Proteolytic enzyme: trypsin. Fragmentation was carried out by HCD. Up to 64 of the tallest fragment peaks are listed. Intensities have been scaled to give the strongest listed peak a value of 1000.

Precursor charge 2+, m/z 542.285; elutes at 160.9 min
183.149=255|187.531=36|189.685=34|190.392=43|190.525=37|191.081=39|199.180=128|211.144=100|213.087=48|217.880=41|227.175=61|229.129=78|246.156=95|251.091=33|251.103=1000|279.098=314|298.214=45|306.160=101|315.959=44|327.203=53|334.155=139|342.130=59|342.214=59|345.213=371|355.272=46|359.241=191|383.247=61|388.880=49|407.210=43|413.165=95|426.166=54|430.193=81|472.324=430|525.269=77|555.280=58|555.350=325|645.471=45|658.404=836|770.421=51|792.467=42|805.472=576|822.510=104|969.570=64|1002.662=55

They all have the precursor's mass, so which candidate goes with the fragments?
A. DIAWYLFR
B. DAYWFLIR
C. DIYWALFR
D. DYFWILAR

Candidate D. Matched ions (b and y): 0 for A, 0 for B, 0 for C and 7 for D.

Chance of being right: 99%
Annotated peaks: y2 +AR = 246.16, y3 +L = 359.24, y4 +I = 472.32, y5 +W = 658.40, y6 +F = 805.47, b2 +DY = 279.10, b3 +F = 426.17, y2-NH3 = 229.13, y3-NH3 = 342.21, a2 = 251.10, int. IL-CO = 199.18, int. IL = 227.18, int. ILA = 298.21, int. FW-CO = 306.16, int. FW = 334.16